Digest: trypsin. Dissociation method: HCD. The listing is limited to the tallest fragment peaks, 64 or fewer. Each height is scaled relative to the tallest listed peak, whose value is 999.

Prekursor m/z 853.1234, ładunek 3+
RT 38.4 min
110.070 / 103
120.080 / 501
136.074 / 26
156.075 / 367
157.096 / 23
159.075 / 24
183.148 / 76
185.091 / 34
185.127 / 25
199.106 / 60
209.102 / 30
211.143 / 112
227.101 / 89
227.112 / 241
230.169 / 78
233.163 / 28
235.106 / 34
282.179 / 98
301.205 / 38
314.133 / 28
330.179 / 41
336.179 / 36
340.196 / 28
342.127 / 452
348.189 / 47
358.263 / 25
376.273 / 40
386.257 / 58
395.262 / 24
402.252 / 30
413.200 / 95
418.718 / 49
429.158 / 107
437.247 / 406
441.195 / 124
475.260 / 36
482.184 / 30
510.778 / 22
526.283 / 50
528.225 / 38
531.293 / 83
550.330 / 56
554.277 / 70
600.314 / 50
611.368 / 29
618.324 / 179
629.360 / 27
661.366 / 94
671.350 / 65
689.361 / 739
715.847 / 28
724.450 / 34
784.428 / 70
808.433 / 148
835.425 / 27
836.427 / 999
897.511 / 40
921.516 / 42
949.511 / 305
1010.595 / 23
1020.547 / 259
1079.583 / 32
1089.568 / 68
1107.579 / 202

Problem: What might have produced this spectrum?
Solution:
1. (tmt)-ATESAFIASPEDVLISFLPLAH (confidence 99%)

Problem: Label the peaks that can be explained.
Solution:
  836.43 b6
  689.36 b5
  120.08 imm(F)
  342.13 internal PED
  437.25 y4
  156.08 y1
  949.51 b7
  1020.55 b8
  227.11 y2
  1107.58 b9
  618.32 b4
  808.43 a6
  441.20 internal PEDV
  211.14 internal LP
  429.16 internal SPED
  110.07 imm(H)
  282.18 internal PLA
  661.37 a5
  227.10 internal PE
  531.29 b3
  230.17 cleaved tag
  183.15 internal LP-CO
  784.43 y7
  554.28 internal PEDVL
  1089.57 b9-H2O
  671.35 b5-H2O
  199.11 internal PE-CO
  550.33 y5
  600.31 b4-H2O
  348.19 internal ISF
  921.52 a7
  330.18 internal ISF-H2O
  897.51 y8
  301.21 b1
  235.11 internal SF
  185.09 internal SP
  1079.58 a9
  209.10 y2-H2O
  402.25 b2
  340.20 y3
  314.13 internal SPE
  185.13 internal IA
  395.26 internal LPLA
  159.08 internal SA
  1010.60 y9
  157.10 internal SP-CO